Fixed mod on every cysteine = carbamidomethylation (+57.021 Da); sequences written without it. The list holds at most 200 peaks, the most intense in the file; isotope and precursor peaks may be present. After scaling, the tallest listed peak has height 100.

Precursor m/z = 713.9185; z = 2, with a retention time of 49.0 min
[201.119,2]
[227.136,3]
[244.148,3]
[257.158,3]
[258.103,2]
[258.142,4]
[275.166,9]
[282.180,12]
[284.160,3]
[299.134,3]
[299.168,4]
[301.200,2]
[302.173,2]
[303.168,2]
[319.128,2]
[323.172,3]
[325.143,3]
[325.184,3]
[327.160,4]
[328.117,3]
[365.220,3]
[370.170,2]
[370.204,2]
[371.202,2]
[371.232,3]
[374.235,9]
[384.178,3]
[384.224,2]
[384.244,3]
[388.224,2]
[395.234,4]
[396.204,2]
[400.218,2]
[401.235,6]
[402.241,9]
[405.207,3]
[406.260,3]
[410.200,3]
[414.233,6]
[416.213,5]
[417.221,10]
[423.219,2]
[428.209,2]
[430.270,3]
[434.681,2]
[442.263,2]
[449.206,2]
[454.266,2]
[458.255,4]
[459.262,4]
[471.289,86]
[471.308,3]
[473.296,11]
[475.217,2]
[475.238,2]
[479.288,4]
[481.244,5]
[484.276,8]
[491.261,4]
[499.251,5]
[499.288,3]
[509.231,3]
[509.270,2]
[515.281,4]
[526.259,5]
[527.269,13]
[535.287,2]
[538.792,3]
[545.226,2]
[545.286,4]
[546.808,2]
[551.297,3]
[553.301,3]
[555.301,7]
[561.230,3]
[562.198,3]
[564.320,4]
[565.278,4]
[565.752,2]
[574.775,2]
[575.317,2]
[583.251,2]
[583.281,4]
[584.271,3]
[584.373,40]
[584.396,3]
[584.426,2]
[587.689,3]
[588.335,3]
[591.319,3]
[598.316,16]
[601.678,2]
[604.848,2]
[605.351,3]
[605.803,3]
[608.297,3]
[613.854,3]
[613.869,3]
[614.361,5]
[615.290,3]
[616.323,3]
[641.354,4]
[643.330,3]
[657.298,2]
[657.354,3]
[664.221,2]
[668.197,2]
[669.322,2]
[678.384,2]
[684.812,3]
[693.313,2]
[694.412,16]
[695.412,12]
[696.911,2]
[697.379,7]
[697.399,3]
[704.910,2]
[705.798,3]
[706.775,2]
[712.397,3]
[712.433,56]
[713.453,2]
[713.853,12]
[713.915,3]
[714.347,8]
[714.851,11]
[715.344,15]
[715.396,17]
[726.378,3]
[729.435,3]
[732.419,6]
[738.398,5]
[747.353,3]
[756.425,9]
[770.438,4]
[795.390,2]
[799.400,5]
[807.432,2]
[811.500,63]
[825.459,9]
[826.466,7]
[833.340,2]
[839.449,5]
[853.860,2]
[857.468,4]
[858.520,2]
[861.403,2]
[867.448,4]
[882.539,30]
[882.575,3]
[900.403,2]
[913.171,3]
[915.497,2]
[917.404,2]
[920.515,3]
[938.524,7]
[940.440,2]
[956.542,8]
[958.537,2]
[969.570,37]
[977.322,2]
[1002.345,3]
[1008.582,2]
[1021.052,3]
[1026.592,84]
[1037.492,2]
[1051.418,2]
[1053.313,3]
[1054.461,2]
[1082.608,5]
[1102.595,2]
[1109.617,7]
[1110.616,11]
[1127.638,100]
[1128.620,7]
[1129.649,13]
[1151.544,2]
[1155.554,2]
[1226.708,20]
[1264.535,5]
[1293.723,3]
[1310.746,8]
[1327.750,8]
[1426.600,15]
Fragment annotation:
b2: 201.12
y2-18: 257.16
y2-17: 258.14
y2: 275.17
b3-18: 282.18
internal-AVQ: 299.17
internal-PVQ: 325.18
y3: 374.24
b4: 401.24
y7(2+): 406.26
y4-17: 454.27
b5: 458.26
y4: 471.29
b6-18: 527.27
b6: 545.29
y11(2+): 564.32
y5: 584.37
a7: 588.34
b7-18: 598.32
y12-18(2+): 604.85
y12-17(2+): 605.35
y12(2+): 613.87
b7: 616.32
b8-18: 697.38
parent-18(2+): 704.91
parent(2+): 713.92
y7: 811.50
b9-18: 825.46
b9-18 isotope: 826.47
y8: 882.54
b10-18: 938.52
b10: 956.54
y9: 969.57
y10-18: 1008.58
y10: 1026.59
y11-18: 1109.62
y11-17: 1110.62
y11: 1127.64
y12: 1226.71
y13-17: 1310.75
y13: 1327.75
Leading candidate: VTVTGSAVQLPVQK
Estimated confidence: 99%
Calculated monoisotopic mass: 1425.8191 Da; Error: +2.3 ppm; Intensity explained: 52%; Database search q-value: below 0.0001; Neutral mass: 1425.822 Da

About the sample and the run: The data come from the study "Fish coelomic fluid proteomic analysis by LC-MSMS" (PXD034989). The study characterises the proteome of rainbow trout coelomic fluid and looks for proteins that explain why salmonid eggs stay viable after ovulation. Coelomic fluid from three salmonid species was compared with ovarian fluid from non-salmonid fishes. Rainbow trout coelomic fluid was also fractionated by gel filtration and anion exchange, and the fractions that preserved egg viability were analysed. The protease here was trypsin. Note that the instrument was timsTOF Pro.